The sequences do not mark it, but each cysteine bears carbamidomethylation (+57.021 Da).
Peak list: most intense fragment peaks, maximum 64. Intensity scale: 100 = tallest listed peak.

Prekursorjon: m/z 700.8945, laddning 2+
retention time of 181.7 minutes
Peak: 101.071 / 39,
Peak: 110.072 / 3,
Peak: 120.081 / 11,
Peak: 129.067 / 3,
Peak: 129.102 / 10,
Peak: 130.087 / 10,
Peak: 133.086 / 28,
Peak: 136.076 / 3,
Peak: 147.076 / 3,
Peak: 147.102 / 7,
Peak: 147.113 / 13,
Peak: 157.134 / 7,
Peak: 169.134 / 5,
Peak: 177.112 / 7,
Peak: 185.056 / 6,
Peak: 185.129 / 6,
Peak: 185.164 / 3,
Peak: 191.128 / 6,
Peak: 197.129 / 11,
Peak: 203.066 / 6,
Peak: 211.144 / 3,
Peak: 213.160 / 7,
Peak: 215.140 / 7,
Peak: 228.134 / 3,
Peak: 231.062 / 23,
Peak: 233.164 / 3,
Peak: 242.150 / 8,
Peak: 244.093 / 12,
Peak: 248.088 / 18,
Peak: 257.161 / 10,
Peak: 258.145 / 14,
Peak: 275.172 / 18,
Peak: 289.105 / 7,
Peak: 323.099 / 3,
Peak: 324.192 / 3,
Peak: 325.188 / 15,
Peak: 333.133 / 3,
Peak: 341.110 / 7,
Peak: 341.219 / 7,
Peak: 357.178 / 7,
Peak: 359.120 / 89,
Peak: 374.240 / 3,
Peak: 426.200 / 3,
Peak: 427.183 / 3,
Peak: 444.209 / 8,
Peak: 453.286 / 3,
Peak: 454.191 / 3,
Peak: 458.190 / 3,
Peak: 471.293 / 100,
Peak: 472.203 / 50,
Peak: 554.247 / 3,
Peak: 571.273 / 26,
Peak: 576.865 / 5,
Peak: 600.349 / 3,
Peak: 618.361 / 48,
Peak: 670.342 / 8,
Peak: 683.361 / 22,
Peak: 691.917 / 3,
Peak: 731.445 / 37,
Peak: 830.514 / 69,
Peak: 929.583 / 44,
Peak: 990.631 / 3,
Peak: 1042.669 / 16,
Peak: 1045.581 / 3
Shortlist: {"DDQLVVLFPVQK": 0.99}
Calculated monoisotopic mass: 1399.7711 Da
Precursor mass error: +2.4 ppm
Intensity explained: 81%
Bond coverage: 10 of 11
Protein's organism: Homo sapiens
Observed mass: 1399.774 Da
Stretches of unproven order: none
Explained peaks: 101.07 Q immonium, 120.08 F immonium, 129.10 y1-H2O, 130.09 y1-NH3, 147.11 y1, 169.13 internal PV-CO, 185.16 internal LV-CO, 197.13 internal PV, 203.07 a2, 213.16 internal LV, 228.13 internal VQ, 231.06 b2, 242.15 internal QL, 244.09 internal DQ, 257.16 y2-H2O, 258.15 y2-NH3, 275.17 y2, 325.19 internal PVQ, 341.11 b3-H2O, 341.22 internal QLV, 357.18 internal DQL, 359.12 b3, 374.24 y3, 444.21 a4, 453.29 y4-H2O, 454.19 b4-H2O, 471.29 y4, 472.20 b4, 554.25 b5-NH3, 571.27 b5, 618.36 y5, 670.34 b6, 731.45 y6, 830.51 y7, 929.58 y8, 1042.67 y9

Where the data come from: This sample is of Homo sapiens origin. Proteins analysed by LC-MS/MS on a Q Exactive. Experimental condition: method: Q Exactive, LC-MS/MS. The digesting enzyme was trypsin. Fragmentation was done with HCD.